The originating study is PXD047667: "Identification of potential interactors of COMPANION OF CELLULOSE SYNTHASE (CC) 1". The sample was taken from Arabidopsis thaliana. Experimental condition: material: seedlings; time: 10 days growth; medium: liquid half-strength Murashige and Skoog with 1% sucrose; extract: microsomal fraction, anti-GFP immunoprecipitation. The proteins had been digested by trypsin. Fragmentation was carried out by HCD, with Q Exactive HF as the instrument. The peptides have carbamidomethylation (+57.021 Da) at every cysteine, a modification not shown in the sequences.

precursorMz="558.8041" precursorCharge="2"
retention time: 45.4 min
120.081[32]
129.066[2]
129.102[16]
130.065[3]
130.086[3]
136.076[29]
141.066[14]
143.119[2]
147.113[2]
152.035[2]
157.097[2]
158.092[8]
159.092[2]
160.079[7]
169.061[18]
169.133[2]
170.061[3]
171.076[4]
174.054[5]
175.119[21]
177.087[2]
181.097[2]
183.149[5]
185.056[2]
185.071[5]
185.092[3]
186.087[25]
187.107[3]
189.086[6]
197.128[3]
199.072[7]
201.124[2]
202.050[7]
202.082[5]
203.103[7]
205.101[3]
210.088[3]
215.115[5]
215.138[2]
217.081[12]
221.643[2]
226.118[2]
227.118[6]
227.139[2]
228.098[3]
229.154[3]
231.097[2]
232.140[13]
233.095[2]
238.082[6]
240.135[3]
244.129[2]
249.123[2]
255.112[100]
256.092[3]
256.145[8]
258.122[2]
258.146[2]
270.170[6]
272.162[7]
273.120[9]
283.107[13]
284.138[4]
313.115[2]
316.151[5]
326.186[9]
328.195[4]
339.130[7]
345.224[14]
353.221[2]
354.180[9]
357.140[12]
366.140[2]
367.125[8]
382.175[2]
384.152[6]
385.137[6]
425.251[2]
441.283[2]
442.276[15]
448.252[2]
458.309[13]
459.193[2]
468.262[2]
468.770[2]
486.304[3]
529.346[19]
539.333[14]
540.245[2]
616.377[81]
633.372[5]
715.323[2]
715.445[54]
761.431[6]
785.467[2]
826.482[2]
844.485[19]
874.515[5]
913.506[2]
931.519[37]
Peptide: ANSEVSALLGR [very strong, 99%]
Formula: C46H81N15O17 | Theoretical neutral mass: 1115.5935 Da | Matched intensity: 59% | Bonds covered: 9 of 10 | Peptide ends: one end was not made by the enzyme
Fragment ions: 158.092 (a(2)), 169.061 (b(2)-17), 175.119 (y(1)), 186.087 (b(2)), 187.107 (internal-VS), 189.086 (internal-SE-28), 199.072 (internal-SE-18), 202.082 (internal-NS), 215.115 (y(2)-17), 217.081 (internal-SE), 232.140 (y(2)), 240.135 (internal-VSA-18), 255.112 (b(3)-18), 256.092 (b(3)-17), 258.146 (internal-VSA), 272.162 (internal-SAL), 273.120 (b(3)), 316.151 (internal-SEV), 328.195 (y(3)-17), 345.224 (y(3)), 384.152 (b(4)-18), 385.137 (b(4)-17), 441.283 (y(4)-17), 458.309 (y(4)), 529.346 (y(5)), 616.377 (y(6)), 715.445 (y(7)), 826.482 (y(8)-18), 844.485 (y(8)), 913.506 (y(9)-18), 931.519 (y(9))